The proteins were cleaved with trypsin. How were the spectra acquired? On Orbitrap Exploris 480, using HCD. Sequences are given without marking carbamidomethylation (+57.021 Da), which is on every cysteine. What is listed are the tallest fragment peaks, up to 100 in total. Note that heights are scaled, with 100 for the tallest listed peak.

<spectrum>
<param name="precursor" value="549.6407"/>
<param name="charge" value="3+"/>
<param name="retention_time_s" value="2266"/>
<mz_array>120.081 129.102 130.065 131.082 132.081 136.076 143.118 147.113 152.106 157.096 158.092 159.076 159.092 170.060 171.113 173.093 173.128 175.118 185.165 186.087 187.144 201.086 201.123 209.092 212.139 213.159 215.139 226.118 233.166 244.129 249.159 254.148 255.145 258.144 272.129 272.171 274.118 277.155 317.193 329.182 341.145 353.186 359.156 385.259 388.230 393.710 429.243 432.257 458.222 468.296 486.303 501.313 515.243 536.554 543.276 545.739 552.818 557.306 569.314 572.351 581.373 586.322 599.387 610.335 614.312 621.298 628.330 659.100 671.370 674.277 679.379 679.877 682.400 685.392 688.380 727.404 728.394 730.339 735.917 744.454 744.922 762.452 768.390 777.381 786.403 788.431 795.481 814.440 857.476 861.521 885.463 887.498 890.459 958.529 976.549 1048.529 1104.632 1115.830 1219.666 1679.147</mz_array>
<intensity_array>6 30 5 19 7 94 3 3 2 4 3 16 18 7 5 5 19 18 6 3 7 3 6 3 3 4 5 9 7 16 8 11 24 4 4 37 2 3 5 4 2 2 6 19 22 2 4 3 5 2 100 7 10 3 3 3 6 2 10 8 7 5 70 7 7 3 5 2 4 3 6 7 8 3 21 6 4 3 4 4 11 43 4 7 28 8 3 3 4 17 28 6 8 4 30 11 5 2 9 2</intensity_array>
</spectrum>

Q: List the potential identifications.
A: ASLGVDKDVYLTIPR - 0.99

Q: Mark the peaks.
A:
129.102 → int(GV-CO)
131.082 → a2
136.076 → immonium Y
143.118 → int(LG-CO)
157.096 → int(GV)
158.092 → y1-NH3
159.076 → b2
171.113 → int(LG)
173.128 → int(SL-CO)
175.118 → y1
187.144 → int(LT-CO)
201.123 → int(SL)
215.139 → int(LT)
244.129 → int(DK)
249.159 → int(YL-CO)
254.148 → b3-H2O
255.145 → y2-NH3
258.144 → int(SLG)
272.171 → y2
277.155 → int(YL)
329.182 → b4
359.156 → int(DKD)
385.259 → y3
393.710 → b8++
458.222 → int(VDKD)
468.296 → y4-H2O
486.303 → y4
543.276 → b6
552.818 → y9++
581.373 → y5-H2O
599.387 → y5
610.335 → y10++
671.370 → b7
679.379 → b13-H2O++
679.877 → b13-NH3++
688.380 → b13++
728.394 → b14-NH3++
735.917 → y13-H2O++
744.454 → y6-H2O
744.922 → y13++
762.452 → y6
768.390 → b8-H2O
786.403 → b8
788.431 → y14++
857.476 → a9
861.521 → y7
885.463 → b9
958.529 → y8-H2O
976.549 → y8
1048.529 → b10
1104.632 → y9
1219.666 → y10

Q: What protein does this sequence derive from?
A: D-alanyl-D-alanine carboxypeptidase DacA (dacA, P0AEB4, Escherichia coli), residues 317 to 331.

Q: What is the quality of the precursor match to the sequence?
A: -2.2 ppm, based on a calculated m/z of 549.6419.

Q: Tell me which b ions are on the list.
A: b2, b4, b6, b7, b8, b9, b10 and b13.